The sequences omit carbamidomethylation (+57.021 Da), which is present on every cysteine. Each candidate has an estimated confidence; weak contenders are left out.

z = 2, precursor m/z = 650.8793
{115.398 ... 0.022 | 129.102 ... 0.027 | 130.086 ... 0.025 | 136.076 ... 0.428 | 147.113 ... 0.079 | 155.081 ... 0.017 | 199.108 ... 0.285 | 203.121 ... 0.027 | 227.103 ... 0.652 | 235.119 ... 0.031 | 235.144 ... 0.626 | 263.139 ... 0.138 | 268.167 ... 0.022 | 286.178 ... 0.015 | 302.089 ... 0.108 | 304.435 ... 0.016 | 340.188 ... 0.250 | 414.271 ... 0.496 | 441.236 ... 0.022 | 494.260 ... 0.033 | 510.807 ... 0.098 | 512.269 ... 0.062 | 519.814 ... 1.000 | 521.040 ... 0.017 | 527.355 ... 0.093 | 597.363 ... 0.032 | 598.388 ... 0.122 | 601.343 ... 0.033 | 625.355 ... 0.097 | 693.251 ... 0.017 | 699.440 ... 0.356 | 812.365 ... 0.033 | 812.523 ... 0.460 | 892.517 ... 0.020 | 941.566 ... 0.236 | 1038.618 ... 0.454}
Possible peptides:
1. VYPELTALPGIK, probability 99%
PTMs: none; Molecular formula: C62H101N13O17; Precursor error: +0.2 ppm; Cleavages seen: 9 of 11; From protein: Aminotransferase (BSQ49_04805, A0A3Q8C990); Protein's organism: Liquorilactobacillus hordei
Assigned peaks:
m/z 129.102: y1-H2O+
m/z 130.086: y1-NH3+
m/z 136.076: Y immonium
m/z 147.113: y1+
m/z 155.081: int PG
m/z 199.108: int PE-CO
m/z 227.103: int PE
m/z 235.144: a2+
m/z 263.139: b2+
m/z 268.167: int LPG
m/z 286.178: int LTA
m/z 340.188: int PEL
m/z 414.271: y4+
m/z 441.236: int PELT
m/z 510.807: y10-H2O++
m/z 512.269: int PELTA
m/z 519.814: y10++
m/z 527.355: y5+
m/z 598.388: y6+
m/z 601.343: y11++
m/z 625.355: int PELTAL
m/z 699.440: y7+
m/z 812.523: y8+
m/z 941.566: y9+
m/z 1038.618: y10+

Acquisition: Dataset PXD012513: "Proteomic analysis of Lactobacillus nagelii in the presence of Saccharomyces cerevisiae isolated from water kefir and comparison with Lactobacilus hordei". The sample: organism: Liquorilactobacillus hordei; strain: TMW 1.1822; material: whole culture cells; treatment: none (single culture); time: 10 hour; medium: water kefir medium. The sample was digested using trypsin. Peptides were fragmented with HCD and the spectra were recorded on Q Exactive HF.